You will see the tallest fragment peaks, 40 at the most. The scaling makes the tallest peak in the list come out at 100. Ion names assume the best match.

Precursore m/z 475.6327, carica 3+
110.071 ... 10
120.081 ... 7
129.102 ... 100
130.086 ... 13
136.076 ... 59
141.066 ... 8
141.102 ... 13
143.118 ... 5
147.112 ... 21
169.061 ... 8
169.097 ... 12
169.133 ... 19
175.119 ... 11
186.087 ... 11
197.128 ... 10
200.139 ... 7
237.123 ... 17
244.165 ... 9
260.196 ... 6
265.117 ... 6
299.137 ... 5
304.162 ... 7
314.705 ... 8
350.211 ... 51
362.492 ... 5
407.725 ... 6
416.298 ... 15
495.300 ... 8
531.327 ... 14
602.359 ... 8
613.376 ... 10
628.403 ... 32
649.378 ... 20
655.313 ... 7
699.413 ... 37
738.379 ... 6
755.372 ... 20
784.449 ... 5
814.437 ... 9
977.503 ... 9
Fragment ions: y1-H2O 129.102, y1-NH3 130.086, y1 147.112, b2 200.139, y2 260.196, y6++ 314.705, b10-NH3++ 531.327, y11++ 613.376, y6 628.403
Proposed peptide: AKELNLKPLASIK (prob. 90%)
PTMs: none | Formula: C65H117N17O18 | Monoisotopic mass: 1423.8762 Da | Precursor mass error: +0.0 ppm | Explained intensity: 33% | Residues whose order the peaks leave open: A1-K2, E3-K7, P8-S11

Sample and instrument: Biological source: Maribacter sp. MAR_2009_72. Cells pelleted, bead-beating lysis, short SDS-PAGE run, in-gel trypsin digestion, C18 desalting; EASY-nLC 1200 with self-packed C18 column, 85 min gradient, Q Exactive HF data-dependent top 15 acquisition, label-free quantification. Recorded for this sample: strain: MAR_2009_72 (DSM 29384); material: cells; medium: HaHa_100V with 0.3 g/L casamino acids; treatment: galactose; dose: 2 g/L; time: harvest at OD600 0.25. Digestion of the proteins employed trypsin. The instrument was Q Exactive HF, and the fragmentation method was HCD.